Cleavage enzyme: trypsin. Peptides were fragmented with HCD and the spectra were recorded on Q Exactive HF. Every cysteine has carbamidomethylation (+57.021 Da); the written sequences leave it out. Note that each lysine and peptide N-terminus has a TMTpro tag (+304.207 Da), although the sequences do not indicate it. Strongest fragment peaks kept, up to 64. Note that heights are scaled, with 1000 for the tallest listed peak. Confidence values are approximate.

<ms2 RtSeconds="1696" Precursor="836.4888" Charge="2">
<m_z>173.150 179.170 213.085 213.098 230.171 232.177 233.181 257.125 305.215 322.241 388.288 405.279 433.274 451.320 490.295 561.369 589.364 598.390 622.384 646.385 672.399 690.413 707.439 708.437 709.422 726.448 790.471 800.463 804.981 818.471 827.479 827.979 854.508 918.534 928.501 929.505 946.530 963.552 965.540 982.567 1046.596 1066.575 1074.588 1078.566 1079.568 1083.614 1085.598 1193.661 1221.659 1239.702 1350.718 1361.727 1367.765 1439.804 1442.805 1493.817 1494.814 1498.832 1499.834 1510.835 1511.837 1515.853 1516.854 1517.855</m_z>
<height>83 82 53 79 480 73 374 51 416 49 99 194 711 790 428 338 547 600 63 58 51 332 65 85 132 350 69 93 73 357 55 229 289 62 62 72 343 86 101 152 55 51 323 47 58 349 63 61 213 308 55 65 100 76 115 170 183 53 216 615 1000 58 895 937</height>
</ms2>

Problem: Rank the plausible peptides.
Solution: QGVTQQQFK - 0.99

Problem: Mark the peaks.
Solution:
ion	m/z
y1	451.32
b1	433.27
y2	598.39
b3	589.36
b2	490.30
whole tag	305.22
b5	818.47
y3	726.45
y6	1083.61
b6	946.53
a3	561.37
b4	690.41
b7	1074.59
y8	1239.70
y4	854.51
parent-NH3++	827.98
b8	1221.66
a1	405.28
y5	982.57
y3-NH3	709.42
y5-NH3	965.54
b5-H2O	800.46
y3-H2O	708.44
b6-NH3	929.51
a5	790.47
a6	918.53
a8	1193.66
parent-H2O++	827.48
a7	1046.60
QQ internal	257.13
b4-H2O	672.40

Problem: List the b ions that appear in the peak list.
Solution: b1, b2, b3, b4, b5, b6, b7 and b8.

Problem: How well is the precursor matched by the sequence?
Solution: Using the theoretical m/z of 836.4873, one obtains an error of +1.8 ppm.

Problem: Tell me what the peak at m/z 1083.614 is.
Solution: The annotation at m/z 1083.614 is y6, which stands for the last 6 residues (TQQQFK), charge 1+.

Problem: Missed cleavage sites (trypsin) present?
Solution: The peptide contains none.